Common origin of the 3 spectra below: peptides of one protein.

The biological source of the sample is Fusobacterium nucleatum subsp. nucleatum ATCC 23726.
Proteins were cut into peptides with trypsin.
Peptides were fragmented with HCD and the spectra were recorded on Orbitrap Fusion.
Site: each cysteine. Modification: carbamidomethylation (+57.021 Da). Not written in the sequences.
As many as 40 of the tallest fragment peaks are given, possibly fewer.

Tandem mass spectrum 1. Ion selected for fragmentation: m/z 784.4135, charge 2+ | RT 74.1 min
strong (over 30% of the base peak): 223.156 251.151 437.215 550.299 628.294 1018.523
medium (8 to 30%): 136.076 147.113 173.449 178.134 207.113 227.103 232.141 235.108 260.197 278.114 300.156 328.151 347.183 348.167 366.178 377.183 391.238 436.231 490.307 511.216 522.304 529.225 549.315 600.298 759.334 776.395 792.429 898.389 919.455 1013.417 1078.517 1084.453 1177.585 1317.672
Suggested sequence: HLN[+0.9840]ALPETSNVMLK (secure)
Matched peaks: 147.113 = y1 +K; 260.197 = y2 +L; 391.238 = y3 +M; 490.307 = y4 +V; 792.429 = y7 +TSN; 1018.523 = y9 +PE; 1317.672 = y12 +N[+0.9840]AL; 251.151 = b2 +HL; 366.178 = b3 +N[+0.9840]; 437.215 = b4 +A; 550.299 = b5 +L; 776.395 = b7 +PE; 1078.517 = b10 +TSN; 1177.585 = b11 +V; 348.167 = b3-H2O; 223.156 = a2; 522.304 = a5; 227.103 = PE internal; 300.156 = LN[+0.9840]A internal; 328.151 = PET internal; 529.225 = PETSN internal; 628.294 = PETSNV internal

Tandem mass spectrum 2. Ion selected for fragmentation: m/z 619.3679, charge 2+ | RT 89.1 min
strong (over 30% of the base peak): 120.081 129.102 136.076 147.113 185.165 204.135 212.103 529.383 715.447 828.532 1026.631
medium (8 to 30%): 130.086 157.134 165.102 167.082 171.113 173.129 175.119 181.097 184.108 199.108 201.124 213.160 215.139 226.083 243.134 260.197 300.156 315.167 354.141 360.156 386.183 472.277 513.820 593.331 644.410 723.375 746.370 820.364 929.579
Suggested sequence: PNPTLADLLKR (secure)
Matched peaks: 175.119 = y1 +R; 529.383 = y4 +LLK; 644.410 = y5 +D; 715.447 = y6 +A; 828.532 = y7 +L; 929.579 = y8 +T; 1026.631 = y9 +P; 513.820 = y9(2+); 212.103 = b2 +PN; 184.108 = a2; 300.156 = LAD internal

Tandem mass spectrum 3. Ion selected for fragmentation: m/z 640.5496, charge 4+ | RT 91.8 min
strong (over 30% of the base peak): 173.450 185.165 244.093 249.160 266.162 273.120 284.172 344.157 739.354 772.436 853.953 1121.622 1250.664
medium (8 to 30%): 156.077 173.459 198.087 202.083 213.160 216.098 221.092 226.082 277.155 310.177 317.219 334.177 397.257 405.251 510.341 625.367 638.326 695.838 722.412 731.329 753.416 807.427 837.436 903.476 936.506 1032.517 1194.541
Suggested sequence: LYGVNENEYSN[+0.9840]DKEMFDLIHK (secure)
Matched peaks: 284.172 = y2 +HK; 397.257 = y3 +I; 510.341 = y4 +L; 625.367 = y5 +D; 772.436 = y6 +F; 903.476 = y7 +M; 1032.517 = y8 +E; 638.326 = y10(2+) +DK; 695.838 = y11(2+) +N[+0.9840]; 739.354 = y12(2+) +S; 277.155 = b2 +LY; 334.177 = b3 +G; 266.162 = y2-H2O; 249.160 = a2

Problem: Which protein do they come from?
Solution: Fructose-bisphosphate aldolase class 1 (fda, Q8RGH3).

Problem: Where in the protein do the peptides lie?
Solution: LYGVNENEYSNDKEMFDLIHK (31-51), PNPTLADLLKR (119-129), HLNALPETSNVMLK (200-213).

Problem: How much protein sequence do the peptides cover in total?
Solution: Covered residues: 46/295 (16%).